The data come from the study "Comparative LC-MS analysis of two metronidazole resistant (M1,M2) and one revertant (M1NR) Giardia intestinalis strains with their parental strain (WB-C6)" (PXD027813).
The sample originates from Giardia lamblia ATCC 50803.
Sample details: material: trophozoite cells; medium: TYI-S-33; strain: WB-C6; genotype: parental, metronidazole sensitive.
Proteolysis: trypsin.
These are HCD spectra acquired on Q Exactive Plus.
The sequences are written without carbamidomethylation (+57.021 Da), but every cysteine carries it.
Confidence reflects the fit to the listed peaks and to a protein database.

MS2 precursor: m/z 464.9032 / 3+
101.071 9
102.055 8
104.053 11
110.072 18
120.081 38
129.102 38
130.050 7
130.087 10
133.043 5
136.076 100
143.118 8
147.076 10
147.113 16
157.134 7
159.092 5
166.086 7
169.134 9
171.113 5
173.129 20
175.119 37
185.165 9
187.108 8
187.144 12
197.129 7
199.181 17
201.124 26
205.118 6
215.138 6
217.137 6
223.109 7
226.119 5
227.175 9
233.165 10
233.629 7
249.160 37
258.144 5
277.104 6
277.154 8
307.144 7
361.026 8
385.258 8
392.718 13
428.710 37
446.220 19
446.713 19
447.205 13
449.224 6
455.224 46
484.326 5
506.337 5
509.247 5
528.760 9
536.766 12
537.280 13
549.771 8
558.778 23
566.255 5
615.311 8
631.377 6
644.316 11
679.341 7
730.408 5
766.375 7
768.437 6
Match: YIVTIIDAPGHR with a calcium ion in place of two protons (+37.947 Da); the site is not settled
Probability: 0.90
Not ruled out: none
Assigned peaks: [(110.072, "immonium H"), (136.076, "immonium Y"), (175.119, "y1"), (226.119, "int. APG"), (233.629, "y4++"), (249.160, "a2"), (277.154, "b2"), (449.224, "y4-NH3"), (509.247, "y9++"), (537.280, "y5"), (549.771, "y10-H2O++"), (558.778, "y10++"), (615.311, "y11++")]